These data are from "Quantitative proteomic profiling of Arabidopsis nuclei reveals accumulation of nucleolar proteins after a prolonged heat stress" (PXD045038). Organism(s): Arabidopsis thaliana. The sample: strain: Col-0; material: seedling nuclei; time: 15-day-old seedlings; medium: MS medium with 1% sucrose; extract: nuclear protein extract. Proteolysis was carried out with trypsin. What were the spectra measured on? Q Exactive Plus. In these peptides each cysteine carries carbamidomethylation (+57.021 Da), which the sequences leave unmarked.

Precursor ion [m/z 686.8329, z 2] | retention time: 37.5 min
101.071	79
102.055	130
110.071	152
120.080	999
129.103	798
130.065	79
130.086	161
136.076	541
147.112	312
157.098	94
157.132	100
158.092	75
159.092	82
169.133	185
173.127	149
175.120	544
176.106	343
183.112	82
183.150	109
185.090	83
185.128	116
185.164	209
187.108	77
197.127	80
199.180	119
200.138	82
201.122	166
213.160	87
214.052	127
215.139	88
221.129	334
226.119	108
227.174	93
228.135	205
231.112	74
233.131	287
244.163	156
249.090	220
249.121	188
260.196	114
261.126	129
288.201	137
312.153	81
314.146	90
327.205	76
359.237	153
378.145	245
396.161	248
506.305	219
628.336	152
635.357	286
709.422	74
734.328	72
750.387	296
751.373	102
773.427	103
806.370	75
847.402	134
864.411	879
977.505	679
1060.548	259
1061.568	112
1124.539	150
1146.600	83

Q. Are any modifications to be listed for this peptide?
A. Yes. To report: oxidation on M3.

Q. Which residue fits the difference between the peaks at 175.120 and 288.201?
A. The gap equals 113.081 and corresponds to leucine or isoleucine (L/I), which has a residue mass of 113.084.

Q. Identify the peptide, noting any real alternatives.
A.
  FTM(+15.99)INDEFALR (firm, 99%)

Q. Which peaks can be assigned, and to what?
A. 102.06 = immonium E; 120.08 = immonium F; 157.13 = internal AL-CO; 158.09 = y1-NH3; 175.12 = y1; 185.13 = internal AL; 200.14 = internal IN-CO; 221.13 = a2; 228.14 = internal IN; 231.11 = b2-H2O; 233.13 = internal M(+15.99)I-CO; 249.09 = internal TM(+15.99); 249.12 = b2; 261.13 = internal M(+15.99)I; 288.20 = y2; 359.24 = y3; 378.15 = b3-H2O; 396.16 = b3; 506.31 = y4; 635.36 = y5; 750.39 = y6; 847.40 = y7-NH3; 864.41 = y7; 977.51 = y8; 1060.55 = y9-CH4SO; 1124.54 = y9

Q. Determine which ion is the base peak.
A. The ion immonium F accounts for m/z 120.080: the immonium ion of phenylalanine.

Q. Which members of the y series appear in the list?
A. y1, y2, y3, y4, y5, y6, y7, y8 and y9.